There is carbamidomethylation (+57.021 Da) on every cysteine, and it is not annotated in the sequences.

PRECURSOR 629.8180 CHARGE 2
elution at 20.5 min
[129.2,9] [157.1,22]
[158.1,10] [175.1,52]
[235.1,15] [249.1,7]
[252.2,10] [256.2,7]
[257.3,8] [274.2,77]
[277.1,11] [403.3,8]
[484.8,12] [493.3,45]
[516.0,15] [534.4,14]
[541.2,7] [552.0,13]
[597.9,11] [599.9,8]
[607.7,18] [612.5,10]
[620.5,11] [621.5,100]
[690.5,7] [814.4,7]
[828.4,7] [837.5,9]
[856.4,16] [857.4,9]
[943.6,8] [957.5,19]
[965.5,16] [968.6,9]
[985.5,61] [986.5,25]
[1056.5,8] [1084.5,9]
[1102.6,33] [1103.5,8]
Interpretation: RHQFTGEEVR
Probability correct: 0.99
Monoisotopic mass: 1257.6214 Da | Error: +0.0 ppm | Intensity explained: 63% | Bonds covered: 7 of 9 | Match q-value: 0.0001 | Protein: 4-hydroxy-2-oxovalerate aldolase 2 (bphI-2, A0R4S6) | Protein positions: 27-36 | Neutral mass: 1257.621 Da | Order taken from the database: T5-E7
Peak annotations:
- 274.2: y2
- 985.5: b8
- 175.1: y1
- 493.3: b8^2+
- 1102.6: y9
- 986.5: b8 iso1
- 157.1: y1-H2O
- 957.5: a8
- 856.4: b7
- 965.5: y8
- 552.0: y9^2+
- 277.1: b2-NH3
- 1084.5: b9
- 129.2: a1
- 837.5: y7
- 857.4: b7 iso1
- 1056.5: a9
- 1103.5: y9 iso1
- 403.3: y3
- 256.2: y2-H2O
- 690.5: y6
- 828.4: a7

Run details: Sample origin: Mycolicibacterium smegmatis. Recorded for this sample: material: whole cells; medium: Middlebrook 7H9; time: mid-exponential phase (OD600 0.8); genotype: nagA deletion mutant. The enzyme used for digestion was trypsin. The mass spectrometer was Orbitrap Fusion. MS2 resolution: low (0.5 m/z tolerance).